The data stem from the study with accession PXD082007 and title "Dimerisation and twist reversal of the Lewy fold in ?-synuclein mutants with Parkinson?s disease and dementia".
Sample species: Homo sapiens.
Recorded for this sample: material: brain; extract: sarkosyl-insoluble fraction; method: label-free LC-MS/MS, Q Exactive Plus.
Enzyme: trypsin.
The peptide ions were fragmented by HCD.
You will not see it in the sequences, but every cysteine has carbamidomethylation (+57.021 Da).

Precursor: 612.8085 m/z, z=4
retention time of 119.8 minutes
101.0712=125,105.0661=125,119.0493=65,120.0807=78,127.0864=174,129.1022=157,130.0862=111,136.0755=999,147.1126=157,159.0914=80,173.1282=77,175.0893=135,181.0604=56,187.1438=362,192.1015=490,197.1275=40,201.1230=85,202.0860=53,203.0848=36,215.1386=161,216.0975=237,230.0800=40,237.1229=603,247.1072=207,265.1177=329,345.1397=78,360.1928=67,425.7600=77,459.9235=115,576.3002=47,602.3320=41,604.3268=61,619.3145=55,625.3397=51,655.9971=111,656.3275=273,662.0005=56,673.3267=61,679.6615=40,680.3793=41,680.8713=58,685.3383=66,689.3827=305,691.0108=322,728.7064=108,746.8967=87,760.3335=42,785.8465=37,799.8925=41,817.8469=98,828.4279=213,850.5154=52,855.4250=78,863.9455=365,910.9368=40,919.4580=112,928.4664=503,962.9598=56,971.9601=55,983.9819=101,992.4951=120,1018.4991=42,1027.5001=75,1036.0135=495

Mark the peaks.
147.11 → y1
850.52 → y7
425.76 → y7++
689.38 → y11++
459.92 → y11+++
746.90 → y12++
828.43 → y13++
863.95 → y14++
576.30 → y14+++
928.47 → y15++
619.31 → y15+++
992.50 → y16++
662.00 → y16+++
1036.01 → y17++
691.01 → y17+++
728.71 → y18+++
265.12 → b2
129.10 → y1-H2O
130.09 → y1-NH3
680.38 → y11-H2O++
680.87 → y11-NH3++
855.43 → y14-NH3++
919.46 → y15-H2O++
983.98 → y16-NH3++
1027.50 → y17-NH3++
247.11 → b2-H2O
360.19 → b3-H2O
237.12 → a2
173.13 → int(IS-CO)
187.14 → int(TI-CO)
197.13 → int(TI-H2O)
201.12 → int(IS)
215.14 → int(TI)
216.10 → int(SQ)
345.14 → int(SQE)
101.07 → imm Q
120.08 → imm F
136.08 → imm Y

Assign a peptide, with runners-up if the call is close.
YTISQEAYDQRQDTVRSFLK, probability 0.99

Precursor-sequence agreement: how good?
Taking 612.8093 as the calculated m/z, the error equals -1.3 ppm.